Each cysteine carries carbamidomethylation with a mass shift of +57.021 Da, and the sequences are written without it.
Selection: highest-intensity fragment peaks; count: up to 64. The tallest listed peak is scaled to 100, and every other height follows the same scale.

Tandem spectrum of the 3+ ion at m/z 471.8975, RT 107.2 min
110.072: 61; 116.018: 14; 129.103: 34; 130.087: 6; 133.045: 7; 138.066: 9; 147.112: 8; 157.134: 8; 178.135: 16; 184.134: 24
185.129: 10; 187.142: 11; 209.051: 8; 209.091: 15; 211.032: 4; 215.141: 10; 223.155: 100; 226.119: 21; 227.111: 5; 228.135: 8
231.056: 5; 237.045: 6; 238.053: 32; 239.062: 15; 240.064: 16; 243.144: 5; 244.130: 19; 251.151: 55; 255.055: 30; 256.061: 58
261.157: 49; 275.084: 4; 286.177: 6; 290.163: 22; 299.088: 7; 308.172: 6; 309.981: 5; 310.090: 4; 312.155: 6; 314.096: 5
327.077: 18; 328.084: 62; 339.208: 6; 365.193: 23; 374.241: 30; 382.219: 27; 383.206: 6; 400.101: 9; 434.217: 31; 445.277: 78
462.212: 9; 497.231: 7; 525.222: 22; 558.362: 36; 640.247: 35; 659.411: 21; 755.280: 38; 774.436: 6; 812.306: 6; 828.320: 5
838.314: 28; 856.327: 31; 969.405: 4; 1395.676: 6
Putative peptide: HIGGCDDTLALNK
Conf.: 0.50
Lower-ranked matches: HIGGCDDTIALNK (prob. 0.50)
Mass alone cannot separate the I and L versions.
What each peak is under the best match: 223.155 is a2, 445.277 is y4, 110.072 is Imm-H, 251.151 is b2, 261.157 is y2, 755.280 is b7, 558.362 is y5, 640.247 is b6, 129.103 is y1-H2O, 856.327 is b8, 374.241 is y3, 838.314 is b8-H2O, 365.193 is b4, 525.222 is b5, 290.163 is b3-H2O, 659.411 is y6, 244.130 is y2-NH3, 215.141 is TL internal, 185.129 is LA internal, 147.112 is y1, 157.134 is LA-CO internal, 228.135 is LN internal, 497.231 is a5, 308.172 is b3, 130.087 is y1-NH3, 774.436 is y7, 286.177 is TLA internal, 243.144 is y2-H2O, 969.405 is b9

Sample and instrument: Embryos from imbibed half-grains were extracted in 8 M urea, digested with Lys-C and trypsin, and SDB-XC desalted. Phosphopeptides were enriched by HAMMOC titania tips and analysed by LC-MS/MS on a TripleTOF 5600. Conditions of this sample: organism: Hordeum vulgare; strain: Golden Promise; material: embryo; extract: phosphopeptide enrichment (HAMMOC, titania). Proteolysis: trypsin. Spectra from TripleTOF 5600.